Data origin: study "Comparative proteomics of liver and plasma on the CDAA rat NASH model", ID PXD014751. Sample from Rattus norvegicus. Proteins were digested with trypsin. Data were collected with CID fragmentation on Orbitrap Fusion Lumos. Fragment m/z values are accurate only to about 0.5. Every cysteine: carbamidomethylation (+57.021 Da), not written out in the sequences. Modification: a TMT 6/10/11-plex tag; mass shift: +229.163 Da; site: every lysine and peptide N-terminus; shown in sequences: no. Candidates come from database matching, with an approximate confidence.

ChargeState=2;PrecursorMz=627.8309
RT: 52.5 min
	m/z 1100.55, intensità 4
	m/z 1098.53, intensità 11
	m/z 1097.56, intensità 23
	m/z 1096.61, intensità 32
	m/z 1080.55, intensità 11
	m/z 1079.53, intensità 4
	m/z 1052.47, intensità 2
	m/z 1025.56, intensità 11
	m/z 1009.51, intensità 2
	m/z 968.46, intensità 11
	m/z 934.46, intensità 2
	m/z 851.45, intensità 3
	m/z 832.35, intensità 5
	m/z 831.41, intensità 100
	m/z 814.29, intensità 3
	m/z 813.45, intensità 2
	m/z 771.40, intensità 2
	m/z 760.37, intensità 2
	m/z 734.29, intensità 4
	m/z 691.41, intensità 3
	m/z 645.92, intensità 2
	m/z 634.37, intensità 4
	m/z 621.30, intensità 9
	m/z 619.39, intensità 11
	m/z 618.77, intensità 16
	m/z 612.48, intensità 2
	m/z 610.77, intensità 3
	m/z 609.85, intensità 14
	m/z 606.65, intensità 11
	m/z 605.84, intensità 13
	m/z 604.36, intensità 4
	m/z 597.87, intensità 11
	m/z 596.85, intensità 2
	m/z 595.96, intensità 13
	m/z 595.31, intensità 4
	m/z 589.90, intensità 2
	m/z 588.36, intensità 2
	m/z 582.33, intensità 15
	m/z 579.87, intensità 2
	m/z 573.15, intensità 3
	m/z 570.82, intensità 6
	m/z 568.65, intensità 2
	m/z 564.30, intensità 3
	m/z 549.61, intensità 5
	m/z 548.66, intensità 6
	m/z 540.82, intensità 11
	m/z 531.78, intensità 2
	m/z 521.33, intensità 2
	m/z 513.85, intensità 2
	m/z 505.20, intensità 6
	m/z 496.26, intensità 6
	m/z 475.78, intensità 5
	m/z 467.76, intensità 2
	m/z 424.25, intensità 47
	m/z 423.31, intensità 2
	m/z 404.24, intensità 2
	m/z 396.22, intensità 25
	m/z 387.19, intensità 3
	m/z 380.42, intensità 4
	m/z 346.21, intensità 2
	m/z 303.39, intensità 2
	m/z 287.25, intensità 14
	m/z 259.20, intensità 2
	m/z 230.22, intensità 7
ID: GHPLGCTGAR
ID confidence: firm
Modified residues: only the fixed ones | Formula: C49[13C]4H88N17[15N]O15S | Error: -2.3 ppm | Matched intensity: 52% | Cleavages seen: 8 of 9 | Order taken from the database: T7-G8
Ion assignments:
	m/z 1100.55, intensità 4 = ?
	m/z 1098.53, intensità 11 = ?
	m/z 1097.56, intensità 23 = ?
	m/z 1096.61, intensità 32 = ?
	m/z 1080.55, intensità 11 = b9
	m/z 1079.53, intensità 4 = ?
	m/z 1052.47, intensità 2 = ?
	m/z 1025.56, intensità 11 = ?
	m/z 1009.51, intensità 2 = b8
	m/z 968.46, intensità 11 = y9
	m/z 934.46, intensità 2 = b7-H2O
	m/z 851.45, intensità 3 = b6
	m/z 832.35, intensità 5 = y8 M+1
	m/z 831.41, intensità 100 = y8
	m/z 814.29, intensità 3 = y8-NH3
	m/z 813.45, intensità 2 = y8-H2O
	m/z 771.40, intensità 2 = ?
	m/z 760.37, intensità 2 = ?
	m/z 734.29, intensità 4 = y7
	m/z 691.41, intensità 3 = b5
	m/z 645.92, intensità 2 = ?
	m/z 634.37, intensità 4 = b4
	m/z 621.30, intensità 9 = y6
	m/z 619.39, intensità 11 = ?
	m/z 618.77, intensità 16 = parent-H2O++
	m/z 612.48, intensità 2 = ?
	m/z 610.77, intensità 3 = ?
	m/z 609.85, intensità 14 = ?
	m/z 606.65, intensità 11 = ?
	m/z 605.84, intensità 13 = ?
	m/z 604.36, intensità 4 = ?
	m/z 597.87, intensità 11 = ?
	m/z 596.85, intensità 2 = ?
	m/z 595.96, intensità 13 = ?
	m/z 595.31, intensità 4 = ?
	m/z 589.90, intensità 2 = ?
	m/z 588.36, intensità 2 = ?
	m/z 582.33, intensità 15 = ?
	m/z 579.87, intensità 2 = ?
	m/z 573.15, intensità 3 = ?
	m/z 570.82, intensità 6 = ?
	m/z 568.65, intensità 2 = ?
	m/z 564.30, intensità 3 = y5
	m/z 549.61, intensità 5 = ?
	m/z 548.66, intensità 6 = ?
	m/z 540.82, intensità 11 = b9++
	m/z 531.78, intensità 2 = ?
	m/z 521.33, intensità 2 = b3
	m/z 513.85, intensità 2 = ?
	m/z 505.20, intensità 6 = ?
	m/z 496.26, intensità 6 = ?
	m/z 475.78, intensità 5 = ?
	m/z 467.76, intensità 2 = ?
	m/z 424.25, intensità 47 = b2
	m/z 423.31, intensità 2 = ?
	m/z 404.24, intensità 2 = y4
	m/z 396.22, intensità 25 = a2
	m/z 387.19, intensità 3 = y4-NH3
	m/z 380.42, intensità 4 = ?
	m/z 346.21, intensità 2 = ?
	m/z 303.39, intensità 2 = ?
	m/z 287.25, intensità 14 = b1
	m/z 259.20, intensità 2 = a1
	m/z 230.22, intensità 7 = ?